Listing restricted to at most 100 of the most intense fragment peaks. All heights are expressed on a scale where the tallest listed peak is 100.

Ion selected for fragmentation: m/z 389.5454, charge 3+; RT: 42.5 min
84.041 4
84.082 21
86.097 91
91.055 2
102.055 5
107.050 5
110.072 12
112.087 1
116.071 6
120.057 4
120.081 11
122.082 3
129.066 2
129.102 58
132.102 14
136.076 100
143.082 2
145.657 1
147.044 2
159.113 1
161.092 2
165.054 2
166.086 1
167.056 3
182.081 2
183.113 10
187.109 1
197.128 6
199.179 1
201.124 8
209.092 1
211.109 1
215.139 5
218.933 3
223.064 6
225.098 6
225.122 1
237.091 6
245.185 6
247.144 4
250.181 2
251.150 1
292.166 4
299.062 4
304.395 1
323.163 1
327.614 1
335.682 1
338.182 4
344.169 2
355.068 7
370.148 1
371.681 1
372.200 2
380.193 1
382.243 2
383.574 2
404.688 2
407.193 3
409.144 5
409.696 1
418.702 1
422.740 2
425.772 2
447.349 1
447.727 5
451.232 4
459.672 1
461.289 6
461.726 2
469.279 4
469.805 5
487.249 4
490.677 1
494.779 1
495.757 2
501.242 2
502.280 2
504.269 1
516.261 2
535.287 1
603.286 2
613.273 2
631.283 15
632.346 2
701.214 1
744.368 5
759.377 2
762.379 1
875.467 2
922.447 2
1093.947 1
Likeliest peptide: YKDKYSHLI [99%]
Formula: C55H83N13O15
Theoretical neutral mass: 1165.6132 Da
Mass error: +1.0 ppm
Share of listed intensity explained: 50%
Backbone bonds with an ion: 8 of 8
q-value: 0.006
Protein match: Sperm-associated antigen 7 (SPAG7, O75391)
Location: 163-171
Species: Homo sapiens
Precursor neutral mass: 1165.614 Da
Residues whose order the peaks leave open: none
Marked peaks: Imm-Y at 136.076; Imm-L/I at 86.097; Imm-K-NH3 at 84.082; y1 at 132.102; Imm-H at 110.072; y2 at 245.185; int(SH) at 225.098; int(SHL) at 338.182; y4 at 469.279; b2 at 292.166; b3 at 407.193; int(KYSH) at 516.261; y7 at 875.467; y8^2 at 502.280; y3 at 382.243; y5 at 632.346; b7^2 at 461.726; b7 at 922.447; b4 at 535.287; int(HL) at 251.150

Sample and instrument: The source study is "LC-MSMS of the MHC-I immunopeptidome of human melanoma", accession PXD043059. Organism of origin: Homo sapiens. Digestion protocol: none (no protease). Tandem mass spectra were obtained on orbitrap.